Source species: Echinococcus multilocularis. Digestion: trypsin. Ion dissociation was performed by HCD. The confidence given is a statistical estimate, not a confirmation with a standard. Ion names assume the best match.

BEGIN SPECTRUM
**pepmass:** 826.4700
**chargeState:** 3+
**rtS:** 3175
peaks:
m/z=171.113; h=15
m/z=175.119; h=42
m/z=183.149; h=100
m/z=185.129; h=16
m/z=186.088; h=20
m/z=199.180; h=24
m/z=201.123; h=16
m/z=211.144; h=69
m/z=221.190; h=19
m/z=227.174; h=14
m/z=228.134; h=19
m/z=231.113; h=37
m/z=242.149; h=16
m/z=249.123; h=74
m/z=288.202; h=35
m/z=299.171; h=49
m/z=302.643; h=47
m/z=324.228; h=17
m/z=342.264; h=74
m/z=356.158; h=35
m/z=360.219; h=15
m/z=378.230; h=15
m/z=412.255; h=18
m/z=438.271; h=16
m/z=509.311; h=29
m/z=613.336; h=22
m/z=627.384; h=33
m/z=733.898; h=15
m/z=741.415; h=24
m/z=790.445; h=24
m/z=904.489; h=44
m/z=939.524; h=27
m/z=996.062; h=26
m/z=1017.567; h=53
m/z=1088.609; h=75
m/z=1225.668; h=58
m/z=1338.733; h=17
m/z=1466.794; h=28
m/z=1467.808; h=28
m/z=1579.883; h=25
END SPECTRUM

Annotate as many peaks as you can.
183.149 [int(PL-CO)], 1088.609 [y9], 249.123 [a2], 211.144 [int(PL)], 1225.668 [y10], 1017.567 [y8], 299.171 [int(LNA)], 904.489 [y7], 175.119 [y1], 288.202 [y2], 356.158 [b3-H2O], 627.384 [y5], 1467.808 [y13 13C], 1466.794 [y13], 939.524 [y17^2], 996.062 [y18^2], 1579.883 [y14], 741.415 [y6], 790.445 [y14^2], 199.180 [int(LL-CO)], 613.336 [y10^2], 186.088 [int(NA)], 228.134 [int(LN)], 412.255 [int(LLNA)], 1338.733 [y11], 324.228 [int(PLL)], 185.129 [int(AI)], 438.271 [int(PLLN)], 242.149 [int(IGA)], 733.898 [y13^2], 171.113 [int(IG)], 227.174 [int(LL)]

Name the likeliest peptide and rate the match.
EFPLLNAIIGALHALYNPLELR (almost certain, 99%)